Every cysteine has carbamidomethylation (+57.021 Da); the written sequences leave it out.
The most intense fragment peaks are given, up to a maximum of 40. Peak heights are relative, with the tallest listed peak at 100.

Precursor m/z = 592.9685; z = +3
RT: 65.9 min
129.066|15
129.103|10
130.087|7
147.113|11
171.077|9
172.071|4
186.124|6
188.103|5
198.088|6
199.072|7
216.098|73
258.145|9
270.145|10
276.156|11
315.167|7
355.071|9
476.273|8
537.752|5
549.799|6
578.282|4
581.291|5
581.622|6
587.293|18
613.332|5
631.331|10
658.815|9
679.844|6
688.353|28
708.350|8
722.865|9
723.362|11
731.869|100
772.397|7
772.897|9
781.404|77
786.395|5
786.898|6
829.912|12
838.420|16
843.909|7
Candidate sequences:
#1 TNVSNYERLSHSIEK | near certain
Formula: C75H121N23O27
Calculated monoisotopic mass: 1775.8802 Da
Error: +1.9 ppm
Matched intensity: 81%
Backbone bonds with an ion: 10 of 14
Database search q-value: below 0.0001
Source protein: Retinol dehydrogenase 7 (Rdh7, O88451)
Location: 210-224
Organism: Mus musculus
Residues the ladder does not order: E7-S10, S12-I13
Peak annotations:
  147.113 y1
  276.156 y2
  476.273 y4
  613.332 y5
  549.799 y9++
  631.331 y10++
  688.353 y11++
  731.869 y12++
  781.404 y13++
  838.420 y14++
  216.098 b2
  315.167 b3
  129.103 y1-H2O
  130.087 y1-NH3
  258.145 y2-H2O
  679.844 y11-NH3++
  722.865 y12-H2O++
  723.362 y12-NH3++
  772.397 y13-H2O++
  772.897 y13-NH3++
  829.912 y14-NH3++
  198.088 b2-H2O
  199.072 b2-NH3
  188.103 a2
  587.293 precursor-NH3+++

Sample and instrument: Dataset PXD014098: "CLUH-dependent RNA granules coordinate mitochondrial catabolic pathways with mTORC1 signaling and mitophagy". organism=Mus musculus. Sample details: material: primary hepatocytes; genotype: liver-specific Cluh knockout. Proteolytic enzyme: trypsin. The instrument in this experiment was Q Exactive; ions were fragmented by HCD.